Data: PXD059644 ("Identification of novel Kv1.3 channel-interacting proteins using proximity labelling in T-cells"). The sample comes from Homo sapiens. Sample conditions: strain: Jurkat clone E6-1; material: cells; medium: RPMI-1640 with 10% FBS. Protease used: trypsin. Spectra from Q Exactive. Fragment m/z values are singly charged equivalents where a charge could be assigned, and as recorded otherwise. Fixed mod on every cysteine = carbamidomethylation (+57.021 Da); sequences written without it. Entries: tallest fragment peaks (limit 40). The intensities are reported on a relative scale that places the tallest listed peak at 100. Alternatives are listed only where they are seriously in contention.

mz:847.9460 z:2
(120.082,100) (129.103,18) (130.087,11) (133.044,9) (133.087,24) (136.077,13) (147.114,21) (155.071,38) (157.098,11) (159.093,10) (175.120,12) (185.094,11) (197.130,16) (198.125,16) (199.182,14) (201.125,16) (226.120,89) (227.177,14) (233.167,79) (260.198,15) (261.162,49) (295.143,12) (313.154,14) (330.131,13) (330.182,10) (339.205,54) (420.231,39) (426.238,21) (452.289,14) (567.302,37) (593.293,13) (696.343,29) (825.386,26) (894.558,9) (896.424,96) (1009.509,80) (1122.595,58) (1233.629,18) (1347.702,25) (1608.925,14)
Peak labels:
m/z 147.114: y1
m/z 260.198: y2
m/z 420.231: y3
m/z 567.302: y4
m/z 696.343: y5
m/z 825.386: y6
m/z 896.424: y7
m/z 1009.509: y8
m/z 1122.595: y9
m/z 1347.702: y11
m/z 261.162: b2
m/z 129.103: y1-H2O
m/z 130.087: y1-NH3
m/z 1233.629: y10-NH3
m/z 330.182: b3-H2O
m/z 233.167: a2
m/z 157.098: SP-CO internal
m/z 185.094: SP internal
m/z 198.125: PQ-CO internal
m/z 199.182: LI-CO internal
m/z 201.125: LS internal
m/z 226.120: PQ internal
m/z 227.177: LI internal
m/z 295.143: SPQ-H2O internal
m/z 313.154: SPQ internal
m/z 330.131: AEE internal
m/z 339.205: PQL internal
m/z 426.238: LSPQ internal
m/z 452.289: PQLI internal
m/z 120.082: Imm-F
m/z 133.044: Imm-C(cam)
Proposed sequence: FLSPQLIAEEFCLK - very strong, 99%
Molecular formula: C79H123N17O22S
Error: +1.5 ppm
Share of listed intensity explained: 87%
Cleavages seen: 11 of 13
Protein: Serine/threonine-protein kinase Nek1 (NEK1, Q96PY6)
Location: 265-278
Order taken from the database: F1-L2, P4-Q5